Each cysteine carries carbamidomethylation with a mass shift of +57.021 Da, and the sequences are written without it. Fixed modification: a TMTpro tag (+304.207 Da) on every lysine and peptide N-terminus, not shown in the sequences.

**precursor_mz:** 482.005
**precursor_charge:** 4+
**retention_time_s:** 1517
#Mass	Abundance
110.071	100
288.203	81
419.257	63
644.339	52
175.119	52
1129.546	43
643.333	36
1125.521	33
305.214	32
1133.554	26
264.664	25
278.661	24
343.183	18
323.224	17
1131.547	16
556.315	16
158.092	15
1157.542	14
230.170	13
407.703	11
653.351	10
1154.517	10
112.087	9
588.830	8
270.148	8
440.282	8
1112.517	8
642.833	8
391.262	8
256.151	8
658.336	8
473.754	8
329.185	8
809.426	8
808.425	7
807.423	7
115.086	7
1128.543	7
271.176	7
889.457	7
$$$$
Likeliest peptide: NHEEEM(ox)KDLR, 99%
Modified residues: oxidation on M6 | Monoisotopic mass: 1923.9970 Da | Intensity explained: 52% | Cleavages seen: 6 of 9 | Neutral mass: 1923.991 Da
Fragment assignments:
- immonium H, 110.071
- immonium R-NH3, 112.087
- y1-NH3, 158.092
- y1, 175.119
- b2-NH3++, 270.148
- y2-NH3, 271.176
- b2++, 278.661
- y2, 288.203
- whole tag, 305.214
- b3++, 343.183
- a1, 391.262
- b4++, 407.703
- b1, 419.257
- b2, 556.315

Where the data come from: Origin (species): Homo sapiens. Digestion protease: trypsin. Instrument and fragmentation method: Orbitrap Exploris 480, HCD.